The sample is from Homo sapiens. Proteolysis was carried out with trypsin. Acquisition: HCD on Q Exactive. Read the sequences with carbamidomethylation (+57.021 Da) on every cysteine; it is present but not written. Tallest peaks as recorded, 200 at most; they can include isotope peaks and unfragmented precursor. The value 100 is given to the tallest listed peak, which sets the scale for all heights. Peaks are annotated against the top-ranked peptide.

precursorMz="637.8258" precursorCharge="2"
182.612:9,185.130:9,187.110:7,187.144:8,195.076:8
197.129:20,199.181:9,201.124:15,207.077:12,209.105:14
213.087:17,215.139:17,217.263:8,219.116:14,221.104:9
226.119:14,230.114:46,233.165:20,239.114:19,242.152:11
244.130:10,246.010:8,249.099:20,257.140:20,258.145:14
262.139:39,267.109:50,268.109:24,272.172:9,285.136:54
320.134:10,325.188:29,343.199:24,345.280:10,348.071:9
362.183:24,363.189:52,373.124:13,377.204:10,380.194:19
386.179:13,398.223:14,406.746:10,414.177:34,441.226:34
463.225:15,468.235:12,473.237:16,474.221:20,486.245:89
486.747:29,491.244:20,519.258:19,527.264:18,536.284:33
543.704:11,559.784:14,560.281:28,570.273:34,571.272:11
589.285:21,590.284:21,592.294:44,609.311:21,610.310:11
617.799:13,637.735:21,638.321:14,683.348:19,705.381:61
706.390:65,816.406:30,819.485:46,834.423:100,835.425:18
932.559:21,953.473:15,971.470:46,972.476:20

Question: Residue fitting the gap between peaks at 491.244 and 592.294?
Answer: The step is 101.050; threonine (T) has residue mass 101.048 and matches it.

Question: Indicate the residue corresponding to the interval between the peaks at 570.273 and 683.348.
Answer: Between the peaks lies a gap of 113.075, matching leucine or isoleucine (L/I), for which the residue mass is 113.084.

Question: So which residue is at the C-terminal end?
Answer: That is lysine (K).

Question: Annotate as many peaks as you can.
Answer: y7 834.423 | y8++ 486.245 | y6 705.381 | y3 363.189 | y8 971.470 | y5 592.294 | y2 262.139 | b4 570.273 | int(FHE) 414.177 | b3 441.226 | y7-H2O 816.406 | int(LTQ-H2O) 325.188 | y8++ M+1 486.747 | int(HEL-H2O) 362.183 | int(LTQ) 343.199 | y8 M+1 972.476 | y4 491.244 | y4-NH3 474.221 | b5 683.348 | int(HEL) 380.194 | int(FHEL) 527.264 | y7 M+1 835.425 | y4-H2O 473.237 | y8-H2O 953.473 | y9++ 559.784 | b4 M+1 571.272 | y2-H2O 244.130

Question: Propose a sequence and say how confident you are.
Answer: (+43.01)-IFHELTQTDK (probable)